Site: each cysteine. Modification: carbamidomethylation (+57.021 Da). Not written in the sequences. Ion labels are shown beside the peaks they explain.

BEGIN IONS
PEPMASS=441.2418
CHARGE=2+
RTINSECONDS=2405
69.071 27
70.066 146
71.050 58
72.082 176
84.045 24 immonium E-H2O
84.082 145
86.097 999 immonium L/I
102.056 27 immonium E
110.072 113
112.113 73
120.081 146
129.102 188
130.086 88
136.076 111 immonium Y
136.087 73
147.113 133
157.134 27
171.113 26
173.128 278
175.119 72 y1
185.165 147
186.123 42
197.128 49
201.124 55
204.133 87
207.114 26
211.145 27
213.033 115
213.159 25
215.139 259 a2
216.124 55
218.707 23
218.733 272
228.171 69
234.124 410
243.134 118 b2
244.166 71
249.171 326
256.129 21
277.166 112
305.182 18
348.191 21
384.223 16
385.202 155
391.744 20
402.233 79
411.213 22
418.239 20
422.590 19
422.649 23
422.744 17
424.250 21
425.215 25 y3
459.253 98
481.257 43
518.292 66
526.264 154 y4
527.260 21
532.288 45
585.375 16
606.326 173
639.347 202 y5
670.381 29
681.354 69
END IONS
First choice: LEITYSR, likely

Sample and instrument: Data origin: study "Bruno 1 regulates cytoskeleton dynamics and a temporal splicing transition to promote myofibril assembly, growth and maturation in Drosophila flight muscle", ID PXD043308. Sample source (organism): Drosophila melanogaster. Sample details: material: flight muscle. Digestion of the proteins employed trypsin. Spectra were recorded on Q Exactive HF using HCD fragmentation.